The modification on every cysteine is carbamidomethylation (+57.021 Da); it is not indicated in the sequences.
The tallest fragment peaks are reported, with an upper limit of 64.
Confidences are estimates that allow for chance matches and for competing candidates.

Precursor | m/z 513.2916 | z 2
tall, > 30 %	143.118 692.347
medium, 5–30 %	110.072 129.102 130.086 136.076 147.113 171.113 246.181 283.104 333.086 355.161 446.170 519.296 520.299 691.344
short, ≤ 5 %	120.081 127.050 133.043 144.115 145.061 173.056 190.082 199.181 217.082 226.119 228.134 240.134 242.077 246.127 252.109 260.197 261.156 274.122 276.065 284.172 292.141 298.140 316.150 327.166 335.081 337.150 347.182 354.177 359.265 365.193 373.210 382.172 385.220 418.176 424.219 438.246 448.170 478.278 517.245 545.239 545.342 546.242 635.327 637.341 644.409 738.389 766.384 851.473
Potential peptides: {"(pyro)-QGNVVRELK": "strong, 90%"}
Modified residues: cyclisation to pyroglutamate on the N-terminus
Formula: C44H76N14O14
Calculated mass: 1024.5665 Da
Intensity explained: 18%
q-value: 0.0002
Organism: Mus musculus
Order not shown by the fragments: Q1-N3
Explained peaks: y1-18 (129.102); y1-17 (130.086); y1 (147.113); y2 (260.197); b3 (283.104); a4 (354.177); b4 (382.172); y4 (545.342); b6 (637.341); y5 (644.409); a7 (738.389); b7 (766.384)

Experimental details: The sample material stems from Mus musculus. Enzymatic digestion was performed using trypsin. Fragmented by HCD.